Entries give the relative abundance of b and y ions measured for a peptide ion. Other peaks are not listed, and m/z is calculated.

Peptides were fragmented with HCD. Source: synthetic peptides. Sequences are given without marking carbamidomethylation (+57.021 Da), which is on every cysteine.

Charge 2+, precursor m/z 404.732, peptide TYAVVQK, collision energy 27
147.113 / 0.093 "y1"
265.118 / 0.203 "b2"
275.171 / 0.125 "y2"
336.155 / 0.083 "b3"
354.208 / 0.026 "y6++"
374.240 / 0.183 "y3"
435.224 / 0.020 "b4"
473.308 / 0.156 "y4"
544.345 / 1.000 "y5"
707.409 / 0.133 "y6"

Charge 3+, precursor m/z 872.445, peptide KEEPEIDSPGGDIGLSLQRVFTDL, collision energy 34
132.102 / 0.441 "y1"
247.129 / 1.000 "y2"
258.145 / 0.221 "b2"
348.177 / 0.447 "y3"
387.187 / 0.629 "b3"
421.201 / 0.018 "b7++"
464.717 / 0.030 "b8++"
484.240 / 0.038 "b4"
495.245 / 0.161 "y4"
541.754 / 0.033 "b10++"
570.264 / 0.032 "b11++"
594.313 / 0.038 "y5"
613.283 / 0.256 "b5"
627.778 / 0.146 "b12++"
684.320 / 0.057 "b13++"
712.831 / 0.144 "b14++"
726.367 / 0.359 "b6"
750.414 / 0.358 "y6"
769.373 / 0.056 "b15++"
812.889 / 0.016 "b16++"
841.394 / 0.428 "b7"
844.454 / 0.073 "y16++"
878.473 / 0.510 "y7"
928.426 / 0.399 "b8"
991.557 / 0.304 "y8"
1011.511 / 0.214 "b19++"
1025.479 / 0.016 "b9"
1061.045 / 0.144 "b20++"
1078.589 / 0.681 "y9"
1082.500 / 0.034 "b10"
1134.579 / 0.122 "b21++"
1139.521 / 0.042 "b11"
1185.103 / 0.038 "b22++"
1191.673 / 0.106 "y10"
1242.616 / 0.066 "b23++"
1248.695 / 0.345 "y11"
1254.548 / 0.349 "b12"

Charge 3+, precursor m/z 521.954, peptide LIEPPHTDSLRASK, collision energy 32
147.113 / 0.044 "y1"
227.175 / 0.179 "b2"
234.145 / 0.006 "y2"
331.203 / 0.006 "y6++"
356.218 / 0.024 "b3"
439.241 / 0.006 "y8++"
461.283 / 0.007 "y4"
507.770 / 0.141 "y9++"
556.296 / 0.249 "y10++"
604.823 / 1.000 "y11++"
669.344 / 0.148 "y12++"
725.886 / 0.080 "y13++"
776.426 / 0.081 "y7"
877.474 / 0.131 "y8"
1014.533 / 0.065 "y9"
1111.585 / 0.128 "y10"
1208.638 / 0.020 "y11"

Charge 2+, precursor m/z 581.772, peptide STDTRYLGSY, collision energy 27
182.081 / 1.000 "y1"
189.087 / 0.274 "b2"
269.113 / 0.439 "y2"
304.114 / 0.031 "b3"
326.135 / 0.148 "y3"
362.667 / 0.012 "b6++"
405.162 / 0.016 "b4"
419.209 / 0.017 "b7++"
439.219 / 0.028 "y4"
447.719 / 0.025 "b8++"
538.256 / 0.030 "y9++"
561.263 / 0.149 "b5"
602.282 / 0.015 "y5"
724.326 / 0.152 "b6"
758.383 / 0.105 "y6"
837.410 / 0.668 "b7"
859.431 / 0.277 "y7"
894.432 / 0.572 "b8"
974.458 / 0.826 "y8"
981.464 / 0.501 "b9"
1075.505 / 0.039 "y9"

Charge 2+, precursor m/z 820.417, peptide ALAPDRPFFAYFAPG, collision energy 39
173.092 / 1.000 "y2"
185.128 / 0.127 "b2"
244.129 / 0.071 "y3"
256.166 / 0.030 "b3"
508.272 / 0.009 "b9++"
624.346 / 0.055 "b6"
868.468 / 0.013 "b8"
1015.536 / 0.036 "b9"
1086.573 / 0.171 "b10"
1249.636 / 0.128 "b11"
1384.668 / 0.010 "y12"
1396.705 / 0.043 "b12"
1467.742 / 0.039 "b13"

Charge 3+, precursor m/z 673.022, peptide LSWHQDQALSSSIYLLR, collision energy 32
175.119 / 0.112 "y1"
201.123 / 0.130 "b2"
288.203 / 0.033 "y2"
401.287 / 0.086 "y3"
448.206 / 0.094 "b7++"
483.725 / 0.195 "b8++"
564.350 / 0.467 "y4"
583.783 / 0.021 "b10++"
677.434 / 0.221 "y5"
764.466 / 0.347 "y6"
767.347 / 0.077 "b6"
851.499 / 0.355 "y7"
895.406 / 0.127 "b7"
938.531 / 1.000 "y8"
966.443 / 0.558 "b8"
1051.615 / 0.150 "y9"
1079.527 / 0.031 "b9"

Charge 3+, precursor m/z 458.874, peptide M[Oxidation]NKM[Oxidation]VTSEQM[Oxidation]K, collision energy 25
147.113 / 0.047 "y1"
269.112 / 0.076 "b4++"
318.646 / 0.135 "b5++"
319.644 / 0.164 "y5++"
369.170 / 0.404 "b6++"
370.168 / 0.171 "y6++"
390.181 / 0.067 "b3"
422.207 / 0.056 "y3"
537.216 / 0.183 "b4"
551.249 / 0.173 "y4"
557.268 / 0.042 "y9++"
614.289 / 0.065 "y10++"
636.284 / 0.206 "b5"
638.281 / 1.000 "y5"
739.329 / 0.361 "y6"

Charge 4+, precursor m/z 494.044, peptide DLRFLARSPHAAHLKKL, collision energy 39
132.102 / 1.000 "y1"
229.118 / 0.175 "b2"
260.197 / 0.442 "y2"
319.721 / 0.142 "y5++"
385.219 / 0.059 "b3"
388.292 / 0.147 "y3"
398.556 / 0.148 "b10+++"
422.235 / 0.094 "b11+++"
480.275 / 0.170 "b8++"
501.376 / 0.079 "y4"
528.801 / 0.240 "b9++"
529.295 / 0.204 "b14+++"
532.288 / 0.063 "b4"
597.331 / 0.445 "b10++"
632.849 / 0.207 "b11++"
645.372 / 0.063 "b5"
668.368 / 0.467 "b12++"
736.897 / 0.341 "b13++"
793.439 / 0.116 "b14++"
857.487 / 0.074 "b15++"

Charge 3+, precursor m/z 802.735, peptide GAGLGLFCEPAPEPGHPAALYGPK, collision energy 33
129.066 / 0.147 "b2"
147.113 / 0.042 "y1"
186.087 / 0.684 "b3"
244.166 / 0.279 "y2"
299.171 / 0.222 "b4"
301.187 / 0.500 "y3"
356.193 / 0.388 "b5"
408.734 / 0.079 "y8++"
464.250 / 0.278 "y4"
469.277 / 0.151 "b6"
477.264 / 0.172 "y9++"
505.775 / 0.029 "y10++"
554.301 / 1.000 "y11++"
577.334 / 0.086 "y5"
616.345 / 0.051 "b7"
618.822 / 0.020 "y12++"
648.372 / 0.081 "y6"
667.349 / 0.723 "y13++"
702.867 / 0.164 "y14++"
719.409 / 0.052 "y7"
751.394 / 0.592 "y15++"
776.376 / 0.022 "b8"
815.915 / 0.053 "y16++"
816.461 / 0.936 "y8"
895.930 / 0.117 "y17++"
905.419 / 0.024 "b9"
953.520 / 0.072 "y9"
969.464 / 0.121 "y18++"
1010.542 / 0.056 "y10"
1026.006 / 0.026 "y19++"
1054.517 / 0.078 "y20++"
1073.508 / 0.018 "b11"
1107.595 / 0.631 "y11"
1236.637 / 0.045 "y12"
1333.690 / 0.389 "y13"
1404.727 / 0.044 "y14"
1501.780 / 0.191 "y15"
1630.822 / 0.014 "y16"

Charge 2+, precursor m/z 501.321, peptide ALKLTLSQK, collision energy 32
147.113 / 0.211 "y1"
185.128 / 0.189 "b2"
275.171 / 0.084 "y2"
313.223 / 0.059 "b3"
362.203 / 0.293 "y3"
364.239 / 0.009 "b7++"
409.261 / 0.948 "y7++"
426.307 / 0.240 "b4"
465.803 / 0.206 "y8++"
475.287 / 0.176 "y4"
527.355 / 0.068 "b5"
576.335 / 0.672 "y5"
640.439 / 0.051 "b6"
689.419 / 1.000 "y6"
727.471 / 0.031 "b7"
817.514 / 0.568 "y7"
855.530 / 0.022 "b8"
930.598 / 0.019 "y8"

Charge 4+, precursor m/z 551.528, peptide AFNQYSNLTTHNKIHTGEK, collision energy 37
147.113 / 0.486 "y1"
219.113 / 0.612 "b2"
276.155 / 0.067 "y2"
286.145 / 0.092 "y5++"
333.177 / 0.471 "y3"
434.225 / 0.945 "y4"
461.214 / 0.058 "b4"
463.756 / 0.117 "y8++"
527.278 / 0.066 "y14+++"
532.286 / 0.448 "y9++"
571.283 / 1.000 "y5"
582.810 / 0.393 "y10++"
624.318 / 0.213 "y16+++"
633.333 / 0.746 "y11++"
684.367 / 0.445 "y6"
689.875 / 0.361 "y12++"
746.897 / 0.179 "y13++"
790.413 / 0.785 "y14++"
812.462 / 0.252 "y7"
871.945 / 0.248 "y15++"
926.505 / 0.521 "y8"
1063.564 / 0.204 "y9"
1164.612 / 0.231 "y10"
1265.660 / 0.182 "y11"

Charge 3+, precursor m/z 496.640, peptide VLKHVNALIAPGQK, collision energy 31
147.113 / 0.176 "y1"
213.160 / 0.098 "b2"
250.645 / 0.039 "y5++"
275.171 / 0.043 "y2"
307.187 / 0.018 "y6++"
332.193 / 0.099 "y3"
346.216 / 0.092 "b6++"
381.735 / 0.259 "b7++"
429.246 / 1.000 "y4"
438.277 / 0.240 "b8++"
456.269 / 0.015 "y9++"
478.314 / 0.049 "b4"
494.819 / 0.046 "b9++"
500.283 / 0.566 "y5"
574.333 / 0.171 "y11++"
577.382 / 0.045 "b5"
613.367 / 0.572 "y6"
638.380 / 0.199 "y12++"
691.425 / 0.031 "b6"
694.922 / 0.130 "y13++"
726.451 / 0.117 "y7"
762.462 / 0.172 "b7"
797.488 / 0.055 "y8"
875.546 / 0.123 "b8"
911.531 / 0.056 "y9"
988.630 / 0.019 "b9"
1010.599 / 0.027 "y10"

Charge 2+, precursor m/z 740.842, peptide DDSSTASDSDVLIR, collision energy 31
175.119 / 0.184 "y1"
231.061 / 0.356 "b2"
288.203 / 0.090 "y2"
318.093 / 0.195 "b3"
401.287 / 0.160 "y3"
405.125 / 0.037 "b4"
500.355 / 0.179 "y4"
506.173 / 0.031 "b5"
538.783 / 0.015 "y10++"
577.210 / 0.044 "b6"
615.382 / 0.070 "y5"
664.242 / 0.015 "b7"
702.414 / 0.262 "y6"
817.441 / 0.310 "y7"
904.473 / 1.000 "y8"
975.511 / 0.697 "y9"
1076.558 / 0.366 "y10"
1163.590 / 0.158 "y11"
1250.622 / 0.039 "y12"

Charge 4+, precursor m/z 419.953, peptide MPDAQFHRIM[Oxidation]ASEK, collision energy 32
147.113 / 1.000 "y1"
276.155 / 0.076 "y2"
344.127 / 0.042 "b3"
366.183 / 0.063 "b9+++"
425.726 / 0.182 "y7++"
434.225 / 0.186 "y4"
445.228 / 0.138 "y11+++"
483.570 / 0.132 "y12+++"
494.256 / 0.535 "y8++"
515.921 / 0.394 "y13+++"
567.790 / 0.347 "y9++"
631.819 / 0.214 "y10++"
667.338 / 0.459 "y11++"
694.344 / 0.130 "y6"
724.851 / 0.506 "y12++"
773.378 / 0.055 "y13++"
850.445 / 0.159 "y7"
987.504 / 0.062 "y8"
1134.572 / 0.041 "y9"